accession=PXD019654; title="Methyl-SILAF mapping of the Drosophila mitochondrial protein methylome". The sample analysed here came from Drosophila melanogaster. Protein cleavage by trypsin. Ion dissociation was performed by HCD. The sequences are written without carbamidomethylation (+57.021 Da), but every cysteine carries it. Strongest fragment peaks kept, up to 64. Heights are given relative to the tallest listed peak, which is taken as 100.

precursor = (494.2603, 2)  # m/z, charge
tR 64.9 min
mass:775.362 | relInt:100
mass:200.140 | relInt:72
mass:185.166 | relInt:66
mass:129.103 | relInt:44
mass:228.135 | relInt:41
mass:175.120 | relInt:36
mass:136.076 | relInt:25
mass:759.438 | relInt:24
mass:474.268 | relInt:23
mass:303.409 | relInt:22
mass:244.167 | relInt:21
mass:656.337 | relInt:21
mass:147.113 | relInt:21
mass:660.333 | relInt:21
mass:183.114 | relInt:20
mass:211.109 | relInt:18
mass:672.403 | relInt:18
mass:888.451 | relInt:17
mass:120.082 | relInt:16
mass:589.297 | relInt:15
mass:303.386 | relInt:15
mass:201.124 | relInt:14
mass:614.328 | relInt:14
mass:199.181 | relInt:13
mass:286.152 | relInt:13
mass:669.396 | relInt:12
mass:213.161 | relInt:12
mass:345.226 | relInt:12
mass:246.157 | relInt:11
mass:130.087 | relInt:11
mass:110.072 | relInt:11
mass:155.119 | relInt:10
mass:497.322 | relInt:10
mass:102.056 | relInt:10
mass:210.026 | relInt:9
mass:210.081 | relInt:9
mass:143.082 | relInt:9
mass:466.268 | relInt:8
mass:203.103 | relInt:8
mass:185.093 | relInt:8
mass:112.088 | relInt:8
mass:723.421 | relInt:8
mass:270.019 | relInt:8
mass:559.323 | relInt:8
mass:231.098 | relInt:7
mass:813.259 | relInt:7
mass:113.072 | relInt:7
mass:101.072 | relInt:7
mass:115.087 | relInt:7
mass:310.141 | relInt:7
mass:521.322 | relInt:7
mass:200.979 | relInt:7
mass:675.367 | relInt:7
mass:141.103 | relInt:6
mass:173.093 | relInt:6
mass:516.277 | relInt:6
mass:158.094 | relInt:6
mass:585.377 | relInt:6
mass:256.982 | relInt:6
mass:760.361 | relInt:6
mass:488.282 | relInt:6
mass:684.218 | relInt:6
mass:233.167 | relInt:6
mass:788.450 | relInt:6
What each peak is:
| m/z | ion |
|---|---|
| 102.056 | imm(E) |
| 112.088 | imm(R-NH3) |
| 158.094 | y(1)-NH3 |
| 175.120 | y(1) |
| 185.166 | a(2) |
| 213.161 | b(2) |
| 345.226 | y(3) |
| 474.268 | y(4) |
| 589.297 | y(5) |
| 660.333 | y(6) |
| 775.362 | y(7) |
| 888.451 | y(8) |
Interpretation: VLDADEGIR (confident)
Chemical formula: C41H70N12O16
Theoretical neutral mass: 986.5033 Da
Precursor mass error: +2.8 ppm
Share of listed intensity explained: 32%
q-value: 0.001
Cleavage: one end was not made by the enzyme
Residues the ladder does not order: G7-I8